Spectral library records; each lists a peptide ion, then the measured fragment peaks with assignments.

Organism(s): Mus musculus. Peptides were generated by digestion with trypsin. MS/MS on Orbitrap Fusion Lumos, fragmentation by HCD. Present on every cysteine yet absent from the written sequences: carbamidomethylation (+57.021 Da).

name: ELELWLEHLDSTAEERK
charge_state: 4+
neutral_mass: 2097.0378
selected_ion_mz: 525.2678
mass	Relative intensity	Annotation
101.07	5.8
102.06	54.6	a1+
109.11	4.5
110.07	32.0	imm H
120.08	70.6
129.07	16.6
129.10	49.0	y1-H2O+
130.06	6.6
130.09	9.5	y1-NH3+
132.08	10.2
136.08	49.9
141.07	4.8
141.10	21.2
143.12	4.7
147.11	15.1	y1+
157.10	6.9
157.13	32.5
159.09	75.0	imm W
167.06	7.3
167.08	4.8
170.06	6.1
173.13	7.7
174.04	4.2
175.12	10.6
185.13	28.9
185.16	20.2
187.09	8.5
187.14	4.8
197.13	94.8
199.18	5.8
201.12	15.9
204.13	6.1
206.11	4.4
213.16	6.4
215.14	100.0	a2+
219.15	25.8
225.12	44.4	b2-H2O+
225.16	6.2
236.04	4.9
243.13	22.3	b2+
249.10	5.7	int(EH-H2O)
251.15	6.1	int(HL)
257.31	4.5
267.11	7.3	int(EH)
270.18	29.9
272.18	34.9	int(LW-CO)
274.96	4.7
278.53	4.5
300.17	7.0	int(LW)
301.06	18.6
303.06	10.6
303.21	4.8	y2+
316.67	7.4	y5++
319.17	5.8
319.24	4.8
326.17	8.6
341.22	18.7
354.17	20.6	b3-H2O+
380.19	8.6	int(LEH)
400.46	4.9
410.71	6.0	y7++
411.20	4.3
432.26	10.1	y3+
447.24	8.5
476.57	17.0	y12+++
483.28	21.1
498.27	17.2
532.93	10.0
533.26	20.9
538.60	28.5	y13+++
561.30	26.8	y4+
562.29	6.4
593.30	36.4	y10++
594.30	48.9
608.31	6.0
621.37	8.8
632.34	34.1	y5+
648.81	9.3	y11-H2O++
653.34	5.4	b5-H2O+
657.81	17.1	y11++
707.38	26.3
714.36	51.2	y12++
764.98	5.0
769.44	6.1
778.42	29.9
807.40	33.0	y13++
820.41	16.9	y7+
891.51	7.6
935.44	33.7	y8+
965.55	21.3
995.52	6.6
1048.53	9.3	y9+
2074.69	5.4
Certainty: very strong, 99%

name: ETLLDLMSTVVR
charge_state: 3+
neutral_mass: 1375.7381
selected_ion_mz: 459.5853
mass	Relative intensity	Annotation
104.05	90.5	imm M
110.86	5.3
122.08	6.0
125.57	6.1
133.09	58.9
149.05	7.5
167.06	28.9
175.12	24.0	y1+
177.11	21.6
185.09	8.5
201.12	27.3	int(TV)
211.04	5.7
213.09	9.4	b2-H2O+
221.08	7.5
222.58	6.8
225.04	40.5
226.04	7.0
227.17	6.4	int(LL)
229.12	11.5	int(LD)
237.24	5.8
239.09	53.7
240.09	6.0
274.19	8.5	y2+
293.84	5.9
299.06	34.9
326.17	10.2	b3-H2O+
342.20	28.9	int(LLD)
344.18	9.2	b3+
373.26	34.6	y3+
374.25	7.0
439.25	10.4	b4-H2O+
443.25	6.6	int(TLLD)
474.30	25.1	y4+
525.31	24.5
549.39	6.4
554.28	12.8	b5-H2O+
561.33	100.0	y5+
572.29	8.2	b5+
649.86	7.1
668.37	7.7
674.36	9.2	y6-H2O+
692.37	25.0	y6+
764.77	8.0
764.88	8.7
Certainty: very strong, 99%

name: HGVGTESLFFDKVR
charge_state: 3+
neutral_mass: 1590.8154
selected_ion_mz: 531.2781
mass	Relative intensity	Annotation
101.07	38.9
101.24	3.9
102.06	17.8	imm E
105.73	3.9
110.07	47.5	imm H
120.08	100.0	imm F
127.09	8.4
129.10	56.5
130.09	17.3
136.08	36.5
143.12	99.6
147.11	29.3
147.44	4.9
155.08	9.3
157.13	10.6
158.09	5.3	y1-NH3+
159.11	23.7
167.09	6.9	a2+
171.11	40.2
173.09	15.7
175.12	29.1	y1+
183.15	7.8
185.13	8.3
185.16	9.4
187.11	10.4
195.09	25.1	b2+
201.12	7.6
213.16	4.9
215.14	7.4
226.12	5.3
228.13	7.2
239.11	34.7
258.11	6.6
261.12	6.1
267.15	7.0
291.16	5.9
299.17	6.1
321.66	5.0
325.65	6.2	b7-H2O++
332.69	7.3	y5++
333.21	10.5
341.22	5.6
351.18	5.8	b4+
352.20	7.8
355.16	5.8
385.98	5.7
402.23	7.7
402.28	8.2	y3+
403.29	4.7
406.72	4.8
436.23	36.0
439.71	18.5
445.79	5.6
448.24	6.5
451.49	4.6
505.26	6.3
506.26	6.7
517.31	21.4	y4+
519.28	32.2
551.33	5.4
579.33	14.8
632.36	11.1
635.76	5.4
650.29	5.9	b7-H2O+
664.37	38.4	y5+
666.31	19.8
668.30	25.1	b7+
691.34	5.5
693.33	9.1
699.34	20.4
736.87	6.8
758.34	5.7
760.38	5.4
761.40	27.9
764.36	7.6
811.44	31.9	y6+
812.43	36.8
872.43	18.2
877.45	8.8
889.46	8.2
890.47	9.3
900.45	5.7
912.49	5.9
1227.96	7.0
Certainty: very strong, 99%

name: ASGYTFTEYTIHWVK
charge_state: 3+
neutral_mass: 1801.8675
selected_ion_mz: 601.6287
mass	Relative intensity	Annotation
101.07	2.7
102.06	22.6	imm E
109.36	2.5
110.07	11.3	imm H
120.08	62.0	imm F
126.93	2.6
127.09	5.5
129.10	25.9	y1-H2O+
130.07	6.2
130.09	20.9	y1-NH3+
136.08	100.0	imm Y
136.09	3.2
143.12	2.4
145.10	4.0
147.11	45.0	y1+
155.08	27.0
157.10	10.4
157.13	3.6
159.09	27.1	imm W
165.06	5.2
169.13	3.2
171.11	3.9
173.09	39.4
175.12	6.2
181.06	4.4
183.08	22.7
185.09	6.4
187.14	3.7
193.10	13.1
196.06	3.8
197.13	4.0
199.07	6.3
201.09	12.9
201.12	5.6
207.11	19.1
209.06	3.8
216.10	3.4	b3+
221.09	14.2
222.09	4.2
226.08	14.8
228.13	3.1
235.11	6.2
237.12	3.8
240.10	12.9
244.09	4.0
246.18	5.8	y2+
249.12	4.0
265.12	3.6
290.11	6.0	int(SGY-H2O)
294.18	17.8
296.15	3.0
308.12	15.9	int(SGY)
318.15	4.2
324.15	10.7
336.15	2.9
352.20	4.9	int(TIH)
355.12	4.6
365.22	16.0
375.22	2.9
393.17	3.5
421.17	3.0
432.26	17.0	y3+
463.23	3.3
478.30	17.1
490.19	6.0
496.18	3.3
497.18	4.2
511.29	3.1
541.20	3.5
569.32	21.2	y4+
574.81	3.1
641.37	26.5
682.40	11.8	y5+
692.35	4.7
701.34	5.5
718.35	4.3
758.41	5.3
783.46	21.6	y6+
802.39	3.7
827.45	5.0
828.45	5.5
946.51	18.4	y7+
1047.55	15.1
1148.60	16.7
1150.58	4.5
1309.13	4.0
1512.58	3.4
Certainty: very strong, 99%